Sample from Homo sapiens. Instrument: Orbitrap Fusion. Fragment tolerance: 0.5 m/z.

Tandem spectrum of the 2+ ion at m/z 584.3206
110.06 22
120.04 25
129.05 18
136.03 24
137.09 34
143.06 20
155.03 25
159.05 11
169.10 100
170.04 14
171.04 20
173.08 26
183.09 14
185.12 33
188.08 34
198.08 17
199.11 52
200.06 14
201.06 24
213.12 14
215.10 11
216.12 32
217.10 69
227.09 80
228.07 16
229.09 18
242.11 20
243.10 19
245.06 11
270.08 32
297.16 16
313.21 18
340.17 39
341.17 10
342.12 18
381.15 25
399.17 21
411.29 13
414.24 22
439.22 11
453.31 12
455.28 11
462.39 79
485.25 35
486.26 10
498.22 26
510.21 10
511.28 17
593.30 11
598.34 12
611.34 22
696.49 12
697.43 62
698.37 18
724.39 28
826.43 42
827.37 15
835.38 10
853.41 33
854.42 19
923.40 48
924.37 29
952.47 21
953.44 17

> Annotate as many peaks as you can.
b(2)-NH3: 199.11
a(2): 188.08
y(1)-H2O: 137.09
y(7): 853.41
y(2): 270.08
b(2): 216.12
y(6): 724.39
y(4): 498.22
y(1): 155.03
y(3)-H2O: 381.15
y(5): 611.34
y(8): 952.47
y(3): 399.17
y(7) 13C: 854.42
b(2)-H2O: 198.08
b(3)-H2O: 297.16
y(5)-H2O: 593.30
y(7)-H2O: 835.38

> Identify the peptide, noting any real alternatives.
NTVELLVEDK[Label:13C(6)15N(2)]
Assignment confidence: 99%

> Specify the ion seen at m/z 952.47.
The ion y(8) accounts for m/z 952.47: the last 8 residues (VELLVEDK), charge 1+.